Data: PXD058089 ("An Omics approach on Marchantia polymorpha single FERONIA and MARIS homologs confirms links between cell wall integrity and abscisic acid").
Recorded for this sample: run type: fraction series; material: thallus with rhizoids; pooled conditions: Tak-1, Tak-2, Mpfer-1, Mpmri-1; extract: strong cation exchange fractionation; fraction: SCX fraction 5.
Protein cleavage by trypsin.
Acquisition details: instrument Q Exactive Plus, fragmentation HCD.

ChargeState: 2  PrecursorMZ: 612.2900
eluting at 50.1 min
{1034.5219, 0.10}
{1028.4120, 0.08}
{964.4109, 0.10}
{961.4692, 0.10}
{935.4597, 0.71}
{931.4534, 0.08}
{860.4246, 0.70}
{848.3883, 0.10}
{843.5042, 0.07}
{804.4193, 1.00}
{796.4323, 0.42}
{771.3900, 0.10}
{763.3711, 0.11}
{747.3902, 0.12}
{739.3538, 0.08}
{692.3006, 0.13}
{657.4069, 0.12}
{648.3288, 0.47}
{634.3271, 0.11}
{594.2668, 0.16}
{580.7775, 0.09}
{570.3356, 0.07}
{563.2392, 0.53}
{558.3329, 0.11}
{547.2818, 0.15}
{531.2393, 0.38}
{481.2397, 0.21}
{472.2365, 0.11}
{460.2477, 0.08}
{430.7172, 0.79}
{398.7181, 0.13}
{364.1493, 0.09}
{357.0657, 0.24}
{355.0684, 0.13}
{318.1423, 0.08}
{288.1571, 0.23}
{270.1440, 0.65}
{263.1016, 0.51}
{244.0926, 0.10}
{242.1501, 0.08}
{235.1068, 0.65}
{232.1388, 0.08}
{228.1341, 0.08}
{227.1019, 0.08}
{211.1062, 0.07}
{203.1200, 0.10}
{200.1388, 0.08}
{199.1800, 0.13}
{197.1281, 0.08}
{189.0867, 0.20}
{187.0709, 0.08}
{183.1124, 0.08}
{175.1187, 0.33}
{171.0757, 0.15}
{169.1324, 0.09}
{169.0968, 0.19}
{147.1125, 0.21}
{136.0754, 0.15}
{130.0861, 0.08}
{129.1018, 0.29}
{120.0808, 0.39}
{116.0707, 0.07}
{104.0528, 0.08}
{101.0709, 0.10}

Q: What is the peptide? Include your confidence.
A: DFTPEQM(ox)AIR (99%)

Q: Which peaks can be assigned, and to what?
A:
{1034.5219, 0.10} [?]
{1028.4120, 0.08} [?]
{964.4109, 0.10} [?]
{961.4692, 0.10} [y(8)+]
{935.4597, 0.71} [?]
{931.4534, 0.08} [?]
{860.4246, 0.70} [y(7)+]
{848.3883, 0.10} [?]
{843.5042, 0.07} [?]
{804.4193, 1.00} [?]
{796.4323, 0.42} [y(7)-CH4SO+]
{771.3900, 0.10} [?]
{763.3711, 0.11} [y(6)+]
{747.3902, 0.12} [?]
{739.3538, 0.08} [?]
{692.3006, 0.13} [?]
{657.4069, 0.12} [?]
{648.3288, 0.47} [?]
{634.3271, 0.11} [y(5)+]
{594.2668, 0.16} [?]
{580.7775, 0.09} [?]
{570.3356, 0.07} [y(5)-CH4SO+]
{563.2392, 0.53} [?]
{558.3329, 0.11} [?]
{547.2818, 0.15} [?]
{531.2393, 0.38} [?]
{481.2397, 0.21} [y(8)++]
{472.2365, 0.11} [y(8)-H2O++]
{460.2477, 0.08} [?]
{430.7172, 0.79} [y(7)++]
{398.7181, 0.13} [y(7)-CH4SO++]
{364.1493, 0.09} [b(3)+]
{357.0657, 0.24} [?]
{355.0684, 0.13} [?]
{318.1423, 0.08} [?]
{288.1571, 0.23} [?]
{270.1440, 0.65} [?]
{263.1016, 0.51} [b(2)+]
{244.0926, 0.10} [?]
{242.1501, 0.08} [?]
{235.1068, 0.65} [a(2)+]
{232.1388, 0.08} [?]
{228.1341, 0.08} [?]
{227.1019, 0.08} [?]
{211.1062, 0.07} [?]
{203.1200, 0.10} [?]
{200.1388, 0.08} [?]
{199.1800, 0.13} [?]
{197.1281, 0.08} [?]
{189.0867, 0.20} [?]
{187.0709, 0.08} [?]
{183.1124, 0.08} [?]
{175.1187, 0.33} [y(1)+]
{171.0757, 0.15} [?]
{169.1324, 0.09} [?]
{169.0968, 0.19} [?]
{147.1125, 0.21} [?]
{136.0754, 0.15} [?]
{130.0861, 0.08} [?]
{129.1018, 0.29} [?]
{120.0808, 0.39} [imm(F)]
{116.0707, 0.07} [?]
{104.0528, 0.08} [imm(M)]
{101.0709, 0.10} [imm(Q)]